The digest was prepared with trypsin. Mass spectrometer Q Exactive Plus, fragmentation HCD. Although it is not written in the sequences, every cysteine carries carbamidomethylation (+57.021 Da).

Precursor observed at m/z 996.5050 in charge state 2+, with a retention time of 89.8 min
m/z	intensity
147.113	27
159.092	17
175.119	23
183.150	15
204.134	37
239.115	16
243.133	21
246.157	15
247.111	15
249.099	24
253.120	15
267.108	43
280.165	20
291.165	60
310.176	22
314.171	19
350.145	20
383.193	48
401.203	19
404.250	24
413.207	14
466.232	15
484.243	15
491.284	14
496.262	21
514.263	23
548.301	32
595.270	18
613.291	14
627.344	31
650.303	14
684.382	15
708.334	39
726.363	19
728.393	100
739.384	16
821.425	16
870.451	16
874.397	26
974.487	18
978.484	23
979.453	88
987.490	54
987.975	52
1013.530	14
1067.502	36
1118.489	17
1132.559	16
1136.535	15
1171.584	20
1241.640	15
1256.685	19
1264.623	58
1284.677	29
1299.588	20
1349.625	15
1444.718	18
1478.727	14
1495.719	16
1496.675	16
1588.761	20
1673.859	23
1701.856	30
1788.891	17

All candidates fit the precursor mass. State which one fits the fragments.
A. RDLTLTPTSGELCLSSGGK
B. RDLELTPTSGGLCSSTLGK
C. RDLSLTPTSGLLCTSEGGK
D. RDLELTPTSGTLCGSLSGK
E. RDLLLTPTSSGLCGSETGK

The answer is D, RDLELTPTSGTLCGSLSGK. Match counts for b and y ions: 9 for A, 9 for B, 3 for C, 20 for D and 3 for E.

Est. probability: 99%
Labelled peaks:
147.113 → y1+
204.134 → y2+
243.133 → internal LE
291.165 → y3+
404.250 → y4+
491.284 → y5+
514.263 → b4+
548.301 → y6+
627.344 → b5+
708.334 → y7+
728.393 → b6+
821.425 → y8+
987.490 → precursor-H2O++
1013.530 → b9+
1171.584 → b11+
1256.685 → a12+
1264.623 → y13+
1284.677 → b12+
1444.718 → b13+
1478.727 → y15+
1588.761 → b15+
1673.859 → a16+
1701.856 → b16+
1788.891 → b17+